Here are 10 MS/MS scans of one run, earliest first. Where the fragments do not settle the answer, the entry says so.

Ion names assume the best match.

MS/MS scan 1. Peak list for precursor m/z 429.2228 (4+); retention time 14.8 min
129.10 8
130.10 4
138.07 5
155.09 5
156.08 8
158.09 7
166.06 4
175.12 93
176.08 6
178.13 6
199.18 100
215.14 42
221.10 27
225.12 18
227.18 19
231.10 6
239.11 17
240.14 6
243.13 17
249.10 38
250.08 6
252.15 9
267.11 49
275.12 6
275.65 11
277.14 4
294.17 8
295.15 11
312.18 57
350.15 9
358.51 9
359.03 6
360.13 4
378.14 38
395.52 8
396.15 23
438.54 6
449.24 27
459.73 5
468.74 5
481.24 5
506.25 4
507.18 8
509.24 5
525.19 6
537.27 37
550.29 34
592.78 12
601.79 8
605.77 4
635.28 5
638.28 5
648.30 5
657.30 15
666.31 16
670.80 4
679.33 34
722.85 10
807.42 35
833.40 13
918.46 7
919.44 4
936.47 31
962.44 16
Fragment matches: no assignments
Sequences that fit: no peptide assigned
Measured neutral mass: 1712.862 Da

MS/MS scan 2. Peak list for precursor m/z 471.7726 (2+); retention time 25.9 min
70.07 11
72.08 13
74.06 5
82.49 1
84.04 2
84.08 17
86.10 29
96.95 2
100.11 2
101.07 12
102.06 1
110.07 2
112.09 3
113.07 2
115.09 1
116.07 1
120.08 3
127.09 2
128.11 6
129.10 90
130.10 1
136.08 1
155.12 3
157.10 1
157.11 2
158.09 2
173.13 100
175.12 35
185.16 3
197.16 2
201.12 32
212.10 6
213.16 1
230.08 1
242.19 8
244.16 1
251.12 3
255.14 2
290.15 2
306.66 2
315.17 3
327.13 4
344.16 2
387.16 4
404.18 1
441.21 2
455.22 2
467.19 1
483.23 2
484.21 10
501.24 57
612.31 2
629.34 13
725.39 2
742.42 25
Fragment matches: 175.12 (y1 +R), 290.15 (y2 +D), 404.18 (y3 +N), 501.24 (y4 +P), 251.12 (y4^2), 629.34 (y5 +K), 315.17 (y5^2), 742.42 (y6 +L), 201.12 (b2 +TV), 157.11 (y1-H2O), 158.09 (y1-NH3), 387.16 (y3-NH3), 483.23 (y4-H2O), 484.21 (y4-NH3), 612.31 (y5-NH3), 306.66 (y5-NH3^2), 74.06 (a1), 173.13 (a2), 185.16 (internal-VL-CO), 212.10 (internal-PN), 213.16 (internal-VL), 230.08 (internal-ND), 242.19 (internal-LK), 327.13 (internal-PND), 70.07 (immonium P), 72.08 (immonium V), 84.08 (immonium K-NH3), 86.10 (immonium L/I), 112.09 (immonium R-NH3)
Sequences that fit:
- TVLKPNDR (very strong, 99%)
Monoisotopic mass: 941.5294 Da | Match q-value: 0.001 | Measured neutral mass: 941.531 Da | Termini: one end was not made by the enzyme | Order taken from the database: T1-V2

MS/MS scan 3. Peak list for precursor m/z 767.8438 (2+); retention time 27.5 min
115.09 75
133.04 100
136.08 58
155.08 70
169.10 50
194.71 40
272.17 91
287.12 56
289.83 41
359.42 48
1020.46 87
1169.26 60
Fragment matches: 272.17 (y2 +PR), 1020.46 (y8), 133.04 (immonium C(cam)), 136.08 (immonium Y)
Sequences that fit:
- SLPGC[Carbamidomethyl]PETYEEPR (weak, 60%)
Measured neutral mass: 1533.673 Da

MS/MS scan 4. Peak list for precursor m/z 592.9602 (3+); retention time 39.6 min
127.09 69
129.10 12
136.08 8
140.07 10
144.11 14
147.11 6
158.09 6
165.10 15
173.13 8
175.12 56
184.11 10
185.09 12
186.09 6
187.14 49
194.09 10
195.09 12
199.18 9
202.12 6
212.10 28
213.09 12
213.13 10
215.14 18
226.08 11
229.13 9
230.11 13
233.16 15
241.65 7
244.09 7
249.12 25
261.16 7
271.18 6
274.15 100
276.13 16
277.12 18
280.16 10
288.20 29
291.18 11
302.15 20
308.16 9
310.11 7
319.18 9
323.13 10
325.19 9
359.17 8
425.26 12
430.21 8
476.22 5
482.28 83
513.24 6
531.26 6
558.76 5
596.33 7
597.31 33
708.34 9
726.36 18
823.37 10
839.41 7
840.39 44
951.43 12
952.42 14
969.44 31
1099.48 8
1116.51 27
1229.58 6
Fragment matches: 175.12 (y1 +R), 288.20 (y2 +I), 425.26 (y3 +H), 213.13 (y3^2), 482.28 (y4 +G), 241.65 (y4^2), 839.41 (y7 +NEN), 158.09 (y1-NH3), 271.18 (y2-NH3), 708.34 (y6-NH3), 951.43 (y8-NH3), 476.22 (y8-NH3^2), 136.08 (immonium Y)
Sequences that fit:
- RFQTLYENENGHIR (moderate, 80%)
Measured neutral mass: 1775.859 Da

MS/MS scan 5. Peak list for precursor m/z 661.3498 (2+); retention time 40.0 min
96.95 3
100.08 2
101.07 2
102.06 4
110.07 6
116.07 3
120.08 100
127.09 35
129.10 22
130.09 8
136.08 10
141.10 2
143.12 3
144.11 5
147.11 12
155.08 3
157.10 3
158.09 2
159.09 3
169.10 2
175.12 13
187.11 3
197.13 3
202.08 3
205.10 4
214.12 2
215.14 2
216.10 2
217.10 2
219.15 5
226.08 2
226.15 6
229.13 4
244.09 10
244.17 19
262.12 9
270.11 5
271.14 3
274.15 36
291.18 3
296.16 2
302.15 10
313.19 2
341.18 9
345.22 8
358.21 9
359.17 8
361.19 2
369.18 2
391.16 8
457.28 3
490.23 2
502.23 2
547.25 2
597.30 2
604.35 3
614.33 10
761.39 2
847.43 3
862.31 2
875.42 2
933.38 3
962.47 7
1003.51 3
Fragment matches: 147.11 (y1 +K), 244.17 (y2 +P), 358.21 (y3 +N), 457.28 (y4 +V), 604.35 (y5 +F), 847.43 (y7 +NE), 1003.51 (y9 +GV), 129.10 (y1-H2O), 130.09 (y1-NH3), 226.15 (y2-H2O), 341.18 (y3-NH3), 302.15 (b2-NH3), 359.17 (b3-NH3), 144.11 (a1), 291.18 (a2), 157.10 (internal-GV), 205.10 (internal-FG), 214.12 (internal-VN), 216.10 (internal-NE-CO), 226.08 (internal-NE-H2O), 244.09 (internal-NE), 271.14 (internal-GVN), 361.19 (internal-FVN), 391.16 (internal-NEF), 490.23 (internal-VNEF), 102.06 (immonium E), 120.08 (immonium F)
Sequences that fit:
- K[Carbamyl]FGVNEFVNPK (strong, 85%)
Monoisotopic mass: 1320.6826 Da | Measured neutral mass: 1320.685 Da | Order taken from the database: K1-F2, G3-V4, N5-E6

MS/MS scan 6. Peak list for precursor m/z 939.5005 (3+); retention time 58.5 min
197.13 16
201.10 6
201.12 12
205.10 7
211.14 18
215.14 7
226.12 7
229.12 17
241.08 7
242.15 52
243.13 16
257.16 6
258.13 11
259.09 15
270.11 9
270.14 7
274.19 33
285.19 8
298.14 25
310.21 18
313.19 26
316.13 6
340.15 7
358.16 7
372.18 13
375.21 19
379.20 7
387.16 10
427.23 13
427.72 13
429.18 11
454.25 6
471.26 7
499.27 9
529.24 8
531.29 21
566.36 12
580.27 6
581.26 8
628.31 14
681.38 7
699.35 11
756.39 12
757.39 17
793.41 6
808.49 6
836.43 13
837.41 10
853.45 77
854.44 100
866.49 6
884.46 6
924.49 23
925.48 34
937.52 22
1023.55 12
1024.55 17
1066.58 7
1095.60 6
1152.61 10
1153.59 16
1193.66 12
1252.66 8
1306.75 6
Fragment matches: 274.19 (y2 +VR), 531.29 (y5 +AGE), 757.39 (y7 +PQ[Deamidated]), 379.20 (y7^2), 854.44 (y8 +P), 427.72 (y8^2), 925.48 (y9 +A), 1024.55 (y10 +V), 1153.59 (y11 +E), 1252.66 (y12 +V), 242.15 (b3 +AAV), 313.19 (b4 +A), 499.27 (b5 +W), 628.31 (b6 +E), 699.35 (b7 +A), 884.46 (b9 +GK), 1193.66 (b12 +PLV), 1306.75 (b13 +I), 257.16 (y2-NH3), 836.43 (y8-H2O), 837.41 (y8-NH3), 285.19 (a4), 201.12 (internal-EV-CO), 211.14 (internal-PL), 215.14 (internal-IE-CO), 229.12 (internal-EV), 241.08 (internal-EE-H2O), 243.13 (internal-IE), 258.13 (internal-AW), 259.09 (internal-EE), 298.14 (internal-PQ[Deamidated]A), 310.21 (internal-PLV), 316.13 (internal-WE), 340.15 (internal-EEV-H2O), 358.16 (internal-EEV), 372.18 (internal-IEE), 387.16 (internal-AWE), 681.38 (internal-PLVIEE)
Sequences that fit:
- AAVAWEAGKPLVIEEVEVAPPQ[Deamidated]AGEVR (strong, 95%)
Monoisotopic mass: 2815.4756 Da | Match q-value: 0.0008 | Measured neutral mass: 2815.480 Da | Order taken from the database: A1-V3, G8-K9, P10-V12, P21-Q22, A23-E25, V26-R27

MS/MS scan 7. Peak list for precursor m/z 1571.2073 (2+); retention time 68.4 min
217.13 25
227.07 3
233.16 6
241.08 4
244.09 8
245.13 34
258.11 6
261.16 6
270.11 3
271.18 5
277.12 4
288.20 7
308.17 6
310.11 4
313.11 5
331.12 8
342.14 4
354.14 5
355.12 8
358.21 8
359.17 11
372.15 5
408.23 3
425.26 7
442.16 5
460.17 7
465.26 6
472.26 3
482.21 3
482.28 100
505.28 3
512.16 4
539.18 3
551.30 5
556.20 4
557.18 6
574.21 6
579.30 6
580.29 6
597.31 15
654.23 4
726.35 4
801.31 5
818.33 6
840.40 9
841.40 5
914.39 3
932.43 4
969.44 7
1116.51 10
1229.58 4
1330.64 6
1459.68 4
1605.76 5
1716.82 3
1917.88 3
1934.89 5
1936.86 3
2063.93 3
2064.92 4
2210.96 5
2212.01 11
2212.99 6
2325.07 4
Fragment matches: 288.20 (y2 +IR), 425.26 (y3 +H), 482.28 (y4 +G), 597.31 (y5 +N[Deamidated]), 726.35 (y6 +E), 840.40 (y7 +N), 969.44 (y8 +E), 1116.51 (y9 +F), 1229.58 (y10 +L), 1330.64 (y11 +T), 1605.76 (y13 +FQ), 1934.89 (y16 +SNQ), 2063.93 (y17 +E), 331.12 (b3 +SDQ), 460.17 (b4 +E), 574.21 (b5 +N), 818.33 (b7 +PF), 271.18 (y2-NH3), 408.23 (y3-NH3), 465.26 (y4-NH3), 580.29 (y5-NH3), 1716.82 (y14-NH3), 1917.88 (y16-NH3), 313.11 (b3-H2O), 442.16 (b4-H2O), 556.20 (b5-H2O), 557.18 (b5-NH3), 654.23 (b6-NH3), 801.31 (b7-NH3), 914.39 (b8-NH3), 217.13 (internal-PF-CO), 233.16 (internal-FI-CO), 244.09 (internal-DQ), 245.13 (internal-PF), 258.11 (internal-QE), 261.16 (internal-FI), 277.12 (internal-FE), 308.17 (internal-GHI), 310.11 (internal-N[Deamidated]GH), 354.14 (internal-QEN-H2O), 358.21 (internal-PFI), 359.17 (internal-NPF), 372.15 (internal-QEN), 472.26 (internal-NPFI), 505.28 (internal-PFIF), 2064.92 (y17 iso1)
Sequences that fit:
- SDQENPFIFESNQFQTLFENEN[Deamidated]GHIR (very strong, 99%)
Monoisotopic mass: 3140.4112 Da | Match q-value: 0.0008 | Measured neutral mass: 3140.400 Da | Order taken from the database: S1-Q3, P6-F7, I8-F9, S11-Q13, F14-Q15, I25-R26

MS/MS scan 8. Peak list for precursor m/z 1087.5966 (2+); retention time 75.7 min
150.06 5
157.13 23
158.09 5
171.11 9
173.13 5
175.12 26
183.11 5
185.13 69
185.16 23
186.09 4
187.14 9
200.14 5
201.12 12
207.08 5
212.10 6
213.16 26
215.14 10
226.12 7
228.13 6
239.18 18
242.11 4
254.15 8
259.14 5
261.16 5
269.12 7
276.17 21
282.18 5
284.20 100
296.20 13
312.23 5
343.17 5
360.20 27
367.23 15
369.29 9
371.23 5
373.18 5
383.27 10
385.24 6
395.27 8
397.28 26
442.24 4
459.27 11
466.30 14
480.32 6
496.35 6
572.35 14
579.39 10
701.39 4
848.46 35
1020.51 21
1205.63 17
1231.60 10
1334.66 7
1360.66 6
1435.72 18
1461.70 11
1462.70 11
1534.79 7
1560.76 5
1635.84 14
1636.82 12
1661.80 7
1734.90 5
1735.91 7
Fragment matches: no assignments
Sequences that fit: no peptide assigned
Measured neutral mass: 2173.179 Da

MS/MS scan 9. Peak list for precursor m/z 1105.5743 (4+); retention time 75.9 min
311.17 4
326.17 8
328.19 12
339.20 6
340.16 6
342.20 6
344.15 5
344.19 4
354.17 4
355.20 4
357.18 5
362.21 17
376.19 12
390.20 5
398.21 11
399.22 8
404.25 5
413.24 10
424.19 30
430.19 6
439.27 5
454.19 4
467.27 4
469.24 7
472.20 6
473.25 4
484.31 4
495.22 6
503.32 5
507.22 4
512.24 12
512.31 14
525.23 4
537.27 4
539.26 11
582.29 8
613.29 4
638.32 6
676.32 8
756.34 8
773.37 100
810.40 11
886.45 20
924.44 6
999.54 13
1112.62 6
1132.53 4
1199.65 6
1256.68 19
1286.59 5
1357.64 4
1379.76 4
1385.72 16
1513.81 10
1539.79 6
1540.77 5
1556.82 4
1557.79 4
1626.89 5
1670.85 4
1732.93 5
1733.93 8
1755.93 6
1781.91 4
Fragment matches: 376.19 (y3 +NSR), 539.26 (y4 +Y), 676.32 (y5 +H), 773.37 (y6 +P), 886.45 (y7 +L), 999.54 (y8 +L), 1112.62 (y9 +L), 1199.65 (y10 +S), 1256.68 (y11 +G), 1385.72 (y12 +E), 424.19 (b3 +FFE), 537.27 (b4 +I), 638.32 (b5 +T), 756.34 (y6-NH3), 339.20 (internal-PQL), 342.20 (internal-VEI), 357.18 (internal-LQD), 390.20 (internal-FEI), 582.29 (internal-PQLQD)
Sequences that fit:
- FFEITPKRNPQLQDLNIFVNYVEIN[Deamidated]EGSLLLPHYNSR (very weak, 25%)
- FFEITPKRNPQLQDLN[Deamidated]IFVNYVEINEGSLLLPHYNSR (very weak, 10%)
- FFEITPKRNPQLQDLNIFVN[Deamidated]YVEINEGSLLLPHYNSR (very weak, 10%)
- FFEITPKRN[Deamidated]PQLQDLNIFVNYVEINEGSLLLPHYNSR (very weak, 10%)
Measured neutral mass: 4418.268 Da

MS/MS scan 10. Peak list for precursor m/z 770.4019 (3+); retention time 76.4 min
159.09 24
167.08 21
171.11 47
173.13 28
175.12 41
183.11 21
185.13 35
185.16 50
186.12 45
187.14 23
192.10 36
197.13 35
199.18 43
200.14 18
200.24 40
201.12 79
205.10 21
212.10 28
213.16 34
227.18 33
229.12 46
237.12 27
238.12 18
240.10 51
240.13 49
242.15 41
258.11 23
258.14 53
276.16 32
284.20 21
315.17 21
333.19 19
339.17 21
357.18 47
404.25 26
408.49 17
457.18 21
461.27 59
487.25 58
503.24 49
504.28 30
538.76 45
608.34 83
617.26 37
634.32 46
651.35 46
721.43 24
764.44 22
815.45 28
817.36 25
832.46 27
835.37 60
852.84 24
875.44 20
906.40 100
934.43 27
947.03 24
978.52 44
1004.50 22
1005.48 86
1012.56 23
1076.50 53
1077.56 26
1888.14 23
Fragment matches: 276.16 (y2 +EK), 504.28 (y4 +GK[Carbamyl]), 651.35 (y5 +F), 764.44 (y6 +L), 835.37 (b8), 906.40 (b9 +A), 1005.48 (b10 +V), 1076.50 (b11 +A), 258.14 (y2-H2O), 487.25 (y4-NH3), 634.32 (y5-NH3), 1004.50 (y8-NH3), 608.34 (y10-H2O^2), 817.36 (b8-H2O), 242.15 (internal-AVA), 284.20 (internal-VAI), 339.17 (internal-VEQ-H2O), 357.18 (internal-VEQ), 617.26 (internal-PGTTME)
Sequences that fit:
- APGTTMEFAVAIVEQLFGK[Carbamyl]EK (very weak, 35%)
Measured neutral mass: 2308.184 Da

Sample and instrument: Protease used: trypsin. MS2 fragmentation method: HCD.